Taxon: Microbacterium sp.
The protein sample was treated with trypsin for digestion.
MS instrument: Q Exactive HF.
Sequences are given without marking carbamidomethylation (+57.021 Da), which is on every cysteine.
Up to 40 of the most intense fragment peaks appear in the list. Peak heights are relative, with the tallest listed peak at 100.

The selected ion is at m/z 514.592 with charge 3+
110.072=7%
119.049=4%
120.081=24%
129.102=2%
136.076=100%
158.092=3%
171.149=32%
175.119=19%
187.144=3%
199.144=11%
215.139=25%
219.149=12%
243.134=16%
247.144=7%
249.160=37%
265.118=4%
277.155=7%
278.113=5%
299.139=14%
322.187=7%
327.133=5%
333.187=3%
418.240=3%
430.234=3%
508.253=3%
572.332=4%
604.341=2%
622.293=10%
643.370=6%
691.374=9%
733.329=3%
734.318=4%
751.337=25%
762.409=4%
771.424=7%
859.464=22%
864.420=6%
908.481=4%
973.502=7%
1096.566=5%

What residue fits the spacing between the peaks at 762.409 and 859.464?
Gap: 97.055 | Match: proline (P) | Residue mass: 97.053

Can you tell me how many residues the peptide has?
13 residues in total.

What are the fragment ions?
175.12 = y1 +R; 418.24 = y3 +KD; 604.34 = y5 +SV; 691.37 = y6 +S; 762.41 = y7 +A; 859.46 = y8 +P; 430.23 = y8++; 973.50 = y9 +N; 243.13 = b2 +LE; 158.09 = y1-NH3; 215.14 = a2; 278.11 = internal YN; 299.14 = internal YY-CO; 327.13 = internal YY; 136.08 = imm. Y

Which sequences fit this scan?
LEYYNPASSVKDR
Match confidence: 99%
Probably mixed in: VVFVTSHQAHFIR (3+), giving 199.14 = b2; 572.33 = y4; 643.37 = y5; 771.42 = y6; 908.48 = y7; 1096.57 = y9